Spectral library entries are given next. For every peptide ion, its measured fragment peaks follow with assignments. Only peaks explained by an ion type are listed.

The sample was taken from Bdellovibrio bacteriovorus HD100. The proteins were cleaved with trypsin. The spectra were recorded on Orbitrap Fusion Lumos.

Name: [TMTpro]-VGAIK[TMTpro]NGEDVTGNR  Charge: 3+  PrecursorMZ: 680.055
305.21; I=34 "intact tag"
346.19; I=20 "y3"
404.28; I=68 "b1"
532.34; I=35 "b3"
539.37; I=38 "b5^2+"
546.30; I=100 "y5"
645.43; I=41 "b4"
661.32; I=36 "y6"
674.38; I=69 "p-17^3+"
746.93; I=63 "b9^2+"
817.94; I=92 "y13^2+"
847.39; I=26 "y8"
961.43; I=36 "y9"
1376.69; I=21 "y10-17"
Match probability: 99%

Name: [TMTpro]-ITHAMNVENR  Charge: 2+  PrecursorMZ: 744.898
246.09; I=6 "int. MN"
272.14; I=17 "y2-17"
289.16; I=67 "y2"
305.21; I=30 "intact tag"
310.15; I=8 "int. THA"
390.30; I=42 "a1"
418.20; I=9 "y3"
418.30; I=85 "b1"
486.76; I=63 "b6^2+"
517.27; I=7 "y4"
519.35; I=32 "b2"
536.30; I=19 "b7^2+"
600.82; I=7 "b8^2+"
614.29; I=13 "y5-17"
628.41; I=8 "a3"
631.32; I=14 "y5"
656.40; I=35 "b3"
727.44; I=29 "b4"
735.90; I=16 "p-18^2+"
736.39; I=31 "p-17^2+"
762.36; I=26 "y6"
833.39; I=39 "y7"
970.45; I=47 "y8"
972.52; I=12 "b6"
1054.47; I=11 "y9-17"
1071.49; I=100 "y9"
1200.64; I=10 "b8"
Match probability: 99%

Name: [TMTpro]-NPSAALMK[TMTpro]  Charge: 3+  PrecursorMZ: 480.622
305.21; I=17 "intact tag"
419.26; I=90 "b1"
451.32; I=100 "y1"
582.36; I=89 "y2"
585.33; I=39 "b3-18"
603.34; I=16 "b3"
646.38; I=10 "a4"
674.38; I=50 "b4"
695.44; I=14 "y3"
717.42; I=6 "a5"
745.41; I=66 "b5"
766.48; I=12 "y4"
858.50; I=9 "b6"
Match probability: 99%

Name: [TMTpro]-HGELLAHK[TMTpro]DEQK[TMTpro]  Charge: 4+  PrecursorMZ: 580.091
110.07; I=33 "imm(H)"
250.15; I=8 "b2^2+"
305.21; I=31 "intact tag"
314.67; I=65 "b3^2+"
371.21; I=100 "b4^2+"
427.76; I=21 "b5^2+"
442.27; I=23 "b1"
451.32; I=33 "y1"
463.27; I=12 "b6^2+"
464.94; I=33 "y6^3+"
498.97; I=13 "b8^3+"
537.32; I=11 "b9^3+"
562.35; I=17 "y2-17"
575.84; I=14 "p-17^4+"
696.91; I=50 "y6^2+"
708.42; I=19 "y3"
732.42; I=28 "y7^2+"
741.42; I=35 "b4"
823.45; I=32 "y4"
854.51; I=28 "b5"
925.54; I=44 "b6"
Match probability: 99%

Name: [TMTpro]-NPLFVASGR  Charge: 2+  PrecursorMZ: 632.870
215.11; I=5 "y2-17"
232.14; I=6 "y2"
305.21; I=17 "intact tag"
319.17; I=9 "y3"
358.21; I=16 "int. PLF"
373.18; I=11 "y4-17"
390.21; I=10 "y4"
391.26; I=18 "a1"
419.26; I=70 "b1"
457.28; I=14 "int. PLFV"
472.25; I=6 "y5-17"
489.27; I=8 "y5"
516.31; I=5 "b2"
528.32; I=11 "int. PLFVA"
619.32; I=6 "y6-17"
623.87; I=14 "p-18^2+"
624.36; I=24 "p-17^2+"
629.39; I=32 "b3"
636.35; I=13 "y6"
776.46; I=36 "b4"
829.46; I=10 "y8-17"
846.48; I=100 "y8"
875.53; I=17 "b5"
946.57; I=10 "b6"
Match probability: 99%